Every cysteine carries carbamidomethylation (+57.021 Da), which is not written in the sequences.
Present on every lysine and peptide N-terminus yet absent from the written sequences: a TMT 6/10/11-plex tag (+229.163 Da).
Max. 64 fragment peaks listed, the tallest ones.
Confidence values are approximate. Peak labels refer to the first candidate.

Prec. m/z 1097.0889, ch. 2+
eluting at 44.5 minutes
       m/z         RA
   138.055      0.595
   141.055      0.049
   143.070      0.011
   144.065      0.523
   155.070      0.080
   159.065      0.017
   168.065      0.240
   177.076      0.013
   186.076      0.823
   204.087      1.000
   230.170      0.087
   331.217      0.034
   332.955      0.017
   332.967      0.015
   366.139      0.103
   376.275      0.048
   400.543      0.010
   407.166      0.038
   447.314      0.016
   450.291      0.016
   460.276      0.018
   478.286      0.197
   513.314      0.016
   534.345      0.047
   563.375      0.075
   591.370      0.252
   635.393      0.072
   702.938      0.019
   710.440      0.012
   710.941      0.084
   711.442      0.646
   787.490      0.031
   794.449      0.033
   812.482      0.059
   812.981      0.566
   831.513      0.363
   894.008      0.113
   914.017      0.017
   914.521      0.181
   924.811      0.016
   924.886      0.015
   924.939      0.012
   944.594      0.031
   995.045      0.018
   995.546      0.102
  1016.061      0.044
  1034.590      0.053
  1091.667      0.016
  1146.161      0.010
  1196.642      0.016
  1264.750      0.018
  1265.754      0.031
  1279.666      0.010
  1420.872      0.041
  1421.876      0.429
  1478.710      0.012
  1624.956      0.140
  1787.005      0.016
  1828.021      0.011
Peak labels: 376.275 (y1 +K) | 447.314 (y2 +A) | 534.345 (y3 +S) | 635.393 (y4 +T) | 831.513 (y6 +PV) | 944.594 (y7 +I) | 1091.667 (y8 +F) | 331.217 (b1 +T) | 478.286 (b2 +F) | 591.370 (b3 +I) | 787.490 (b5 +PV) | 460.276 (b2-18) | 450.291 (a2) | 563.375 (a3) | 138.055 (HexNAc fragment) | 144.065 (HexNAc fragment) | 168.065 (HexNAc-2H2O) | 186.076 (HexNAc-H2O) | 204.087 (HexNAc) | 366.139 (HexHexNAc) | 711.442 (Y0(2+)) | 812.981 (Y1(2+)) | 1421.876 (Y0) | 1624.956 (Y1) | 230.170 (tag ion)
Top candidate: TFIPVTSAK plus O-linked sugar of composition HexNAc3Hex1 (+771.291 Da), site not determined (90%)
Observed mass: 2192.163 Da

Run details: Taxonomy: Homo sapiens. Conditions of this sample: run type: fraction series; strain: HaCaT; material: keratinocyte cell line; extract: Jacalin lectin enriched desialylated O-glycopeptides; method: TMT10plex, Orbitrap Fusion, HCD/ETD; mixed conditions: wild type, GALNT1 knockout, GALNT2 knockout, GALNT3 knockout (three clones each); fraction: high pH fraction 7. Protein digestion was performed with trypsin.